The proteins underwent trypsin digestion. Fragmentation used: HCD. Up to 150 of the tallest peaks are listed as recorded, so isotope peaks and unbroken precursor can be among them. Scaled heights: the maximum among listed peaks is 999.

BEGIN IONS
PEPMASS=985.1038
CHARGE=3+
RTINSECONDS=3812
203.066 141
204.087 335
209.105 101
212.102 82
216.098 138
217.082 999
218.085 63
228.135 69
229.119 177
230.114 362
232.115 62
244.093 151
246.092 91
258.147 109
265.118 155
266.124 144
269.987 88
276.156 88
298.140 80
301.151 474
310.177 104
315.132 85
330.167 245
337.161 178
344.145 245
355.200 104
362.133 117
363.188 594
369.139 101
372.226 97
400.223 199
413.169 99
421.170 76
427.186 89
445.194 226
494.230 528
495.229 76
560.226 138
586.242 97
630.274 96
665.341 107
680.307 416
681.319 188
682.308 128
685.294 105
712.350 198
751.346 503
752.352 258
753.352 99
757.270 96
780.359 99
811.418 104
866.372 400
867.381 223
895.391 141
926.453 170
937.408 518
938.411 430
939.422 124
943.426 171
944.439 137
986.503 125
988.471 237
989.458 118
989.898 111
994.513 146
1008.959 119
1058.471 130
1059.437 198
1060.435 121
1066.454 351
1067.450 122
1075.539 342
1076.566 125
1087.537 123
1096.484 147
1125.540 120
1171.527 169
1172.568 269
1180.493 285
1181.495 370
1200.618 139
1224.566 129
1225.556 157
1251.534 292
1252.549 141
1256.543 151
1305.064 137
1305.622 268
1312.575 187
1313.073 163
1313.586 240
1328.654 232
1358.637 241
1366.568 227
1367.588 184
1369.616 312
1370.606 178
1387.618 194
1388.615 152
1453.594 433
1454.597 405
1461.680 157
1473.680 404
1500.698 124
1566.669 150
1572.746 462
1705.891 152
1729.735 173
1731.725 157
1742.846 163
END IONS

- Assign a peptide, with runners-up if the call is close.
  TDLDDSLQAHQYLSDANEADAWMSEK
How sure: 99%

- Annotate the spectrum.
  276.156 y2 | 363.188 y3 | 494.230 y4 | 680.307 y5 | 751.346 y6 | 866.372 y7 | 937.408 y8 | 1066.454 y9 | 1180.493 y10 | 1251.534 y11 | 1366.568 y12 | 1453.594 y13 | 1566.669 y14 | 1729.735 y15 | 1312.575 y23^2 | 217.082 b2 | 330.167 b3 | 445.194 b4 | 560.226 b5 | 1096.484 b10 | 1224.566 b11 | 1387.618 b12 | 1500.698 b13 | 258.147 y2-18 | 427.186 b4-18 | 1369.616 b12-18 | 203.066 internal-DS | 209.105 internal-AH | 216.098 internal-NE-28 | 229.119 internal-DL | 244.093 internal-NE | 266.124 internal-HQ | 315.132 internal-ANE | 337.161 internal-QAH | 344.145 internal-DLD | 400.223 internal-SLQA | 218.085 b2+i | 495.229 y4+i | 752.352 y6+i | 753.352 y6+2i | 867.381 y7+i | 938.411 y8+i | 939.422 y8+2i | 1067.450 y9+i | 1181.495 y10+i | 1313.073 y23^2+i | 1388.615 b12+i | 1454.597 y13+i

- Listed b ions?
  b2, b3, b4, b5, b10, b11, b12 and b13.

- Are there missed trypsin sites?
  Missed cleavages: none.

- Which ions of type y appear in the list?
  y2, y3, y4, y5, y6, y7, y8, y9, y10, y11, y12, y13, y14, y15 and y23.

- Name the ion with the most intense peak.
  It is b2 at m/z 217.082: the first 2 residues (TD), charge 1+.